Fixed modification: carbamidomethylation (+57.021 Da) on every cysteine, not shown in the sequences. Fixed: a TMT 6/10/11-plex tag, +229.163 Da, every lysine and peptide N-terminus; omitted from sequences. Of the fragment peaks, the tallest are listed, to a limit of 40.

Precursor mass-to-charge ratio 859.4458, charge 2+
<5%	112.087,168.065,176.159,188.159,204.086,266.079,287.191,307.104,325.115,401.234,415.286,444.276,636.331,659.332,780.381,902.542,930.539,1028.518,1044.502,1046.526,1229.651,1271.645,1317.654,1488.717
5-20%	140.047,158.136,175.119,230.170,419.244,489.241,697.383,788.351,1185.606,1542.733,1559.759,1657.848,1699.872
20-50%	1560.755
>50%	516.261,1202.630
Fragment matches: 175.119 = y1, 489.241 = y4, 788.351 = y7, 1202.630 = y9, 1317.654 = y10, 659.332 = y10++, 287.191 = b1, 401.234 = b2, 516.261 = b3, 930.539 = b5, 1229.651 = b8, 1185.606 = y9-NH3, 902.542 = a5, 415.286 = internal-GK, 112.087 = Imm-R-NH3, 230.170 = tag ion
Candidate peptides:
1. GNDGKP[+15.9949]GEQGER 70%
2. anything else 30%

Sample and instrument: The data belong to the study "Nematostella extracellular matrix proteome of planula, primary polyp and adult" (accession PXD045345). Origin (species): Nematostella vectensis. Sample conditions: material: decellularized mesoglea (extracellular matrix). Protease for the digest: trypsin. The instrument was Q Exactive.